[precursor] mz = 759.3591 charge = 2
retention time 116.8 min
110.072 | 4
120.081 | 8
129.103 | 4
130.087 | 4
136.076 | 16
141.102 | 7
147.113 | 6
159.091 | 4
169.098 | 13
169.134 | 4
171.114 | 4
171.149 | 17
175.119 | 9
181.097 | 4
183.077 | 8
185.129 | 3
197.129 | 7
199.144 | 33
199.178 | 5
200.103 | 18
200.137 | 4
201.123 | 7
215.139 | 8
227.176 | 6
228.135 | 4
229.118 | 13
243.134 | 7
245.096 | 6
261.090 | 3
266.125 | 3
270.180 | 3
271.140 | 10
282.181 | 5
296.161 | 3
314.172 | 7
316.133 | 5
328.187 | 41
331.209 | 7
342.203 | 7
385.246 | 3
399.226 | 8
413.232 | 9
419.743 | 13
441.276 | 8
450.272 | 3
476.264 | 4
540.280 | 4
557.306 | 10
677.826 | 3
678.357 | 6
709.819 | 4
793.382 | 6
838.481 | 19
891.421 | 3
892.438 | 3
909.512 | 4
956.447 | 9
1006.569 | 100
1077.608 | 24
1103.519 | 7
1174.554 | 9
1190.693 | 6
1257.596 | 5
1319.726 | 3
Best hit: VPM(ox)AFYDTTPFGR
Confidence in the match: 0.90
Other contenders: none in contention
Modified residues: oxidation on M3
Calculated monoisotopic mass: 1516.7021 Da
Precursor error: +1.1 ppm
Matched intensity: 16%
Backbone bonds with an ion: 9 of 12
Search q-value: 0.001
Fragment assignments: y1 at 175.119 | y4 at 476.264 | y6 at 678.357 | y7 at 793.382 | y8 at 956.447 | y9 at 1103.519 | y10 at 1174.554 | y12 2+ at 709.819 | b2 at 197.129 | y11-CH4SO at 1257.596 | y12-CH4SO 2+ at 677.826 | a2 at 169.134 | imm F at 120.081 | imm Y at 136.076
Apparently also in the isolation window: VVEIAPAPALPEGVR, 2+, precursor 759.44. Ions: b2 at 199.144 | b3 at 328.187 | y3 at 331.209 | y5 at 557.306 | y8 at 838.481 | y9 at 909.512 | y10 at 1006.569 | y11 at 1077.608 | y12 at 1190.693 | y13 at 1319.726

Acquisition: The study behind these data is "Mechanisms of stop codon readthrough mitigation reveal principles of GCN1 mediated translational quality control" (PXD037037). The study covers Caenorhabditis elegans and Homo sapiens. The protease used was trypsin. Instrument: Q Exactive HF (fragmentation by HCD).